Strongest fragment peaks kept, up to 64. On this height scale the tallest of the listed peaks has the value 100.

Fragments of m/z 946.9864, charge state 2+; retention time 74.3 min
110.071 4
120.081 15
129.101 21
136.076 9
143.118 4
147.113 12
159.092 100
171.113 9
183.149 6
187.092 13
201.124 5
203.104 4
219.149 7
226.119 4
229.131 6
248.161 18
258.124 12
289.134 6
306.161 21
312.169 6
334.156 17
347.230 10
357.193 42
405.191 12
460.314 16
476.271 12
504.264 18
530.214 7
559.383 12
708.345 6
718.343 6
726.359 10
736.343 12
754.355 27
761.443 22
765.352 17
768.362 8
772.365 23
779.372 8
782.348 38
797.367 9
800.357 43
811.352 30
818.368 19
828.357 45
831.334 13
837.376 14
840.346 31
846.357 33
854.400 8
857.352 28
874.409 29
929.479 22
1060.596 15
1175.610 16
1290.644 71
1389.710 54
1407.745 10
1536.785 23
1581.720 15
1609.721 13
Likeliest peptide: VAWFVDDDALSDVLVTK
Match probability: 99%
Modifications: none; Molecular formula: C87H133N19O28; Intensity explained: 47%; Bonds covered: 12 of 16; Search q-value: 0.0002; Observed mass: 1891.958 Da; Order not shown by the fragments: V1-A2, D8-L10, S11-D12
Fragment ions: 120.08: immonium F | 129.10: y1-H2O | 143.12: a2 | 147.11: y1 | 159.09: immonium W | 171.11: b2 | 201.12: int LS | 248.16: y2 | 258.12: int AW | 306.16: int WF-CO | 334.16: int WF | 347.23: y3 | 357.19: b3 | 405.19: int AWF | 460.31: y4 | 504.26: b4 | 559.38: y5 | 761.44: y7 | 1060.60: y10 | 1175.61: y11 | 1290.64: y12 | 1389.71: y13 | 1536.79: y14

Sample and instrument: The digest was prepared with trypsin.